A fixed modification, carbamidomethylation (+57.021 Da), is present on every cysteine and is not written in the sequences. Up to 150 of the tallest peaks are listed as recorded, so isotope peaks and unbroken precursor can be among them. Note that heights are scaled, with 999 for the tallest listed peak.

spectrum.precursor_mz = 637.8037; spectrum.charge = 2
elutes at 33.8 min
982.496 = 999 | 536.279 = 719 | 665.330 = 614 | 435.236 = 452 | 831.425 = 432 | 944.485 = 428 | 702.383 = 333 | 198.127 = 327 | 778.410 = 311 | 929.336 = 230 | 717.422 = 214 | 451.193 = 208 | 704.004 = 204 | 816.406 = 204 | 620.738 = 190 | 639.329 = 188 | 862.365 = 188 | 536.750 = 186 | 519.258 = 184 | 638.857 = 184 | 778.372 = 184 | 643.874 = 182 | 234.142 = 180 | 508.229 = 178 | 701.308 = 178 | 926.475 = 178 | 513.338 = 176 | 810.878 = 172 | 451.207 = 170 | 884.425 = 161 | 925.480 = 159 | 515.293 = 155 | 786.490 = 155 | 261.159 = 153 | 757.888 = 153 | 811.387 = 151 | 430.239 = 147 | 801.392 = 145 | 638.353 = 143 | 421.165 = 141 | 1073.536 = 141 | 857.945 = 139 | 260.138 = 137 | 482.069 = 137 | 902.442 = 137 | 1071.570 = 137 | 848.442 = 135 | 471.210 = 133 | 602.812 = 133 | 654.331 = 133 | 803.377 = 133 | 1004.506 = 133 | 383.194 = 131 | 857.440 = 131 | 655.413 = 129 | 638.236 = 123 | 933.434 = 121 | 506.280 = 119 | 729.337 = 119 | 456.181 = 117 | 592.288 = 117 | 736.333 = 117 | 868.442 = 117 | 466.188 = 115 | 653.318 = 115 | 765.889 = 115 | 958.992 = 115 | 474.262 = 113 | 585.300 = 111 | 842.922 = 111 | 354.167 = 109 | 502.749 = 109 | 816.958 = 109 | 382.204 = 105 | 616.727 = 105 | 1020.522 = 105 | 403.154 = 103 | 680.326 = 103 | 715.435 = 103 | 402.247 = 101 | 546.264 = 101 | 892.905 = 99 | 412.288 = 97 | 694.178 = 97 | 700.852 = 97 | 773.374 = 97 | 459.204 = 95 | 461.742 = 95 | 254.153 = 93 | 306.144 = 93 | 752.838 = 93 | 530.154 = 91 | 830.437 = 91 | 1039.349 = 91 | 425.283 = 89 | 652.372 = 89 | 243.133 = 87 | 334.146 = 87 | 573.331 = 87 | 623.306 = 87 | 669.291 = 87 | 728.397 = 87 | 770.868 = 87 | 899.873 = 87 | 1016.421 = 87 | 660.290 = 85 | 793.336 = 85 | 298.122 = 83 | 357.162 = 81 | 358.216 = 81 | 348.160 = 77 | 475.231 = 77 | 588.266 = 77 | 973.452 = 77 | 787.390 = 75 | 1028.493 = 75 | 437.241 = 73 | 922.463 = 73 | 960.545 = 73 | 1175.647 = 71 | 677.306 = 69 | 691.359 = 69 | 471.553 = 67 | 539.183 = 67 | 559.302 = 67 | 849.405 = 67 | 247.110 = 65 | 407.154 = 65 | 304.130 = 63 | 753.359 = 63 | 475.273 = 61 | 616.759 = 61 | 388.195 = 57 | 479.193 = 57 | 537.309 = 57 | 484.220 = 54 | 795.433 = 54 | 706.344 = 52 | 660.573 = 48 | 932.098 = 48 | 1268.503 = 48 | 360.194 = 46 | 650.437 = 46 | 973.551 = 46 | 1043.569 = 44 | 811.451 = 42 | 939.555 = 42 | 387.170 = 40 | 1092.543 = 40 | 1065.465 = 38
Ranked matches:
* EYGFLETPYR [99%]
Modified residues: none | Chemical formula: C60H83N13O18 | Intensity explained: 18% | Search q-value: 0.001 | Protein match: DNA-directed RNA polymerase subunit beta (rpoB, P0A8V4) | Residues: 583-592 | Observed mass: 1273.593 Da | Peptide ends: one end was not made by the enzyme
Identified fragments: y3 at 435.24, b4-H2O at 479.19, y4-NH3 at 519.26, y4 at 536.28, b5-H2O at 592.29, y5 at 665.33, y6 at 778.41, y7 at 925.48, y8 at 982.50

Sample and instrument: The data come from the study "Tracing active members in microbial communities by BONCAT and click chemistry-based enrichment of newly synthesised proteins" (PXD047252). Organisms in this study: Saccharomyces cerevisiae and Escherichia coli str. K-12 substr. W3110. Recorded for this sample: extract: newly synthesised protein eluate (amino acid-blocked streptavidin beads). The protease used was trypsin. MS/MS acquired on Bruker Daltonics timsTOF series.